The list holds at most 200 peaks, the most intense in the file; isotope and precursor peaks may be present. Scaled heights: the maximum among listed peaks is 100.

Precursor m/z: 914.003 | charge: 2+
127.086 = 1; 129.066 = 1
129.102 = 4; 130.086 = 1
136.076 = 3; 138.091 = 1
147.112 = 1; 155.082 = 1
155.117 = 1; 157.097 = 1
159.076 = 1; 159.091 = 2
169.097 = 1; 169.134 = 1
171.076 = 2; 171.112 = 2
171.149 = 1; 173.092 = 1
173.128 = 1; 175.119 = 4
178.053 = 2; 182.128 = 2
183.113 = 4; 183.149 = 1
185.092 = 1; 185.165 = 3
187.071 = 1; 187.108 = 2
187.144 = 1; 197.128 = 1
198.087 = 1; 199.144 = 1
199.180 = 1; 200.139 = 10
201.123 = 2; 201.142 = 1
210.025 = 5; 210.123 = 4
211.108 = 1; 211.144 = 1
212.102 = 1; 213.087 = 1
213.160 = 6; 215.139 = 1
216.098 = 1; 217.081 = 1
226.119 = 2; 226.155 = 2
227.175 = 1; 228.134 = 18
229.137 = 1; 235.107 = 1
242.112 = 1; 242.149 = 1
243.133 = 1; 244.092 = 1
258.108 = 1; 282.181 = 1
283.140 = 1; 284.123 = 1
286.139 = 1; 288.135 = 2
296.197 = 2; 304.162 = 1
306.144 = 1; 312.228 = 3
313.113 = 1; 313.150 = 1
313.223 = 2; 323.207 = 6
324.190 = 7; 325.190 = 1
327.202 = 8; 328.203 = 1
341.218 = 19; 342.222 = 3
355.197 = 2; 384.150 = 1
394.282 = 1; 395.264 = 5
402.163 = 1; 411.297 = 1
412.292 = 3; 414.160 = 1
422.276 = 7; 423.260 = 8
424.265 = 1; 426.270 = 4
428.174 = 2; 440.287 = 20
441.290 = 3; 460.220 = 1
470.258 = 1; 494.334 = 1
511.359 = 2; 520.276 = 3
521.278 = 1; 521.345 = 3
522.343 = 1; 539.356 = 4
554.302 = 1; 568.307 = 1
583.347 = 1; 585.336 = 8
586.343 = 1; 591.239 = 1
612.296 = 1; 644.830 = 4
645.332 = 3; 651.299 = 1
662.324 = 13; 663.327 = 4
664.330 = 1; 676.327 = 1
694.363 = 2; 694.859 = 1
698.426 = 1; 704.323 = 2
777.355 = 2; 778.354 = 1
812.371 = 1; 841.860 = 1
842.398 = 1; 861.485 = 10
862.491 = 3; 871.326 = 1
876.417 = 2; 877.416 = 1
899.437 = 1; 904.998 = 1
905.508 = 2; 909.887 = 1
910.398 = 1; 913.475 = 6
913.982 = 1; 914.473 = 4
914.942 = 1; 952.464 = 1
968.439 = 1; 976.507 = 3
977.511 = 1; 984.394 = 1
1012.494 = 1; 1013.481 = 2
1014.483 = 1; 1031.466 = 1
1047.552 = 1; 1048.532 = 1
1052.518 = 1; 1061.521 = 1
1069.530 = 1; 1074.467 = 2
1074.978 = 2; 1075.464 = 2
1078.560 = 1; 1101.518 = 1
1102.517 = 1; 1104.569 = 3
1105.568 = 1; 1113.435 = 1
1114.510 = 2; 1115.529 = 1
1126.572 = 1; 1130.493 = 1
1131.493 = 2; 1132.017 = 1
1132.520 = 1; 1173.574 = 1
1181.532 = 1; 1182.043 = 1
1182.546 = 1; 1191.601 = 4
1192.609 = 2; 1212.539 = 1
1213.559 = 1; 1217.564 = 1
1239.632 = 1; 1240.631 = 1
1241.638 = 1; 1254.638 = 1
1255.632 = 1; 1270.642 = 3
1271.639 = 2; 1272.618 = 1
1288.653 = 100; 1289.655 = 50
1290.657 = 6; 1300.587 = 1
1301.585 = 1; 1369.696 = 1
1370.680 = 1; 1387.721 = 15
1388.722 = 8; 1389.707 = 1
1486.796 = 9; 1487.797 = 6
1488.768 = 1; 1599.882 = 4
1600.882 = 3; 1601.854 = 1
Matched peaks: y1 +R 175.119, y2 +E 304.162, y5 +PAL 585.336, y6 +I 698.426, y7 +Y 861.485, y8 +D 976.507, y9 +A 1047.552, y10 +G 1104.569, y11 +S 1191.601, y12 +P 1288.653, y12(2+) 644.830, y13 +V 1387.721, y13(2+) 694.363, y14 +V 1486.796, y15 +I 1599.882, b2 +QV 228.134, b3 +I 341.218, b4 +V 440.287, b5 +V 539.356, y5-NH3 568.307, y12-H2O 1270.642, b2-H2O 210.123, b2-NH3 211.108, b3-H2O 323.207, b3-NH3 324.190, b4-H2O 422.276, b4-NH3 423.260, b5-H2O 521.345, a2 200.139, a3 313.223, a4 412.292, a5 511.359, p-H2O(2+) 904.998, int. GA 129.066, int. PS-CO 157.097, int. AD-CO 159.076, int. PA 169.097, int. VP-CO 169.134, int. VV-CO 171.149, int. IP-CO 183.149, int. PS 185.092, int. VI-CO 185.165, int. AD 187.071, int. VP 197.128, int. SGA-H2O 198.087, int. VV 199.144, int. IP 211.144, int. VI 213.160, int. LE-CO 215.139, int. SGA 216.098, int. PSG 242.112, int. LE 243.133, int. GAD 244.092, int. IPA 282.181, int. VVP 296.197, int. VIV 312.228, int. PSGA 313.150, int. IPAL 395.264, int. VIVV 411.297, int. PSGAD 428.174, int. PSGADY 591.239, imm. Y 136.076, a2+i 201.142, b2+i 229.137, b3-NH3+i 325.190, b3+i 342.222, b4-NH3+i 424.265, b4+i 441.290, y5+i 586.343, y12(2+)+i 645.332, y13(2+)+i 694.859, y7+i 862.491, y8+i 977.511, y10+i 1105.568, y11+i 1192.609, y12-H2O+i 1271.639, y12+i 1289.655, y12+2i 1290.657, y13+i 1388.722, y14+i 1487.797, y15+i 1600.882
Possible sequences:
1) QVIVVPSGADYIPALER, probability 99%
Chemical formula: C83H135N21O25
Monoisotopic mass: 1825.9938 Da
Explained intensity: 71%
From protein: Collagen alpha-6(VI) chain (COL6A6, A6NMZ7)
Protein's organism: Homo sapiens
Observed mass: 1825.991 Da

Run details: The sample derives from Homo sapiens. The fragments were produced by HCD.